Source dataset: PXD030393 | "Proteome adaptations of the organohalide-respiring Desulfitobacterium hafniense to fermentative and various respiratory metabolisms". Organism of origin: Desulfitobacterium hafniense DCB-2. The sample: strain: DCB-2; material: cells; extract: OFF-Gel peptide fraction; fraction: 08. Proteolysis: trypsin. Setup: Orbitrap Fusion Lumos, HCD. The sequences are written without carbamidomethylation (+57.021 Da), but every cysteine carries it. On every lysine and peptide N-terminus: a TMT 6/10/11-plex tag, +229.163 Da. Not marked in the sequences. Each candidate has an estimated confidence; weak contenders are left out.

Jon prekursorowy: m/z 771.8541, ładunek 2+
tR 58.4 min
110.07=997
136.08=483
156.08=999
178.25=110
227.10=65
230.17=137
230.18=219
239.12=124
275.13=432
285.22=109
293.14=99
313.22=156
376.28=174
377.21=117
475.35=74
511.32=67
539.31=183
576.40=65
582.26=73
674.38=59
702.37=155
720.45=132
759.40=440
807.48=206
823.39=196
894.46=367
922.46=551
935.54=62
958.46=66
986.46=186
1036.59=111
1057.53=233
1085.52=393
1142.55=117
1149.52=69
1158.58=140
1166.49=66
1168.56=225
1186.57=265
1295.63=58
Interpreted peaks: 110.07 (imm. H), 136.08 (imm. Y), 156.08 (y1), 230.17 (tag ion), 275.13 (y2-H2O), 293.14 (y2), 377.21 (b1), 702.37 (b4-CH4SO), 759.40 (b5-CH4SO), 823.39 (b5), 922.46 (b6-CH4SO), 958.46 (a6), 986.46 (b6), 1085.52 (b7-CH4SO), 1149.52 (b7), 1166.49 (y9), 1186.57 (b8-CH4SO)
First choice: M[+15.9949]PEYGYYTHH
ID confidence: 0.99
Not ruled out: none found
Molecular formula: C68[13C]4H96N15[15N]O20S; Mass error: +8.1 ppm; Observed mass: 1541.694 Da; Termini: one end was not made by the enzyme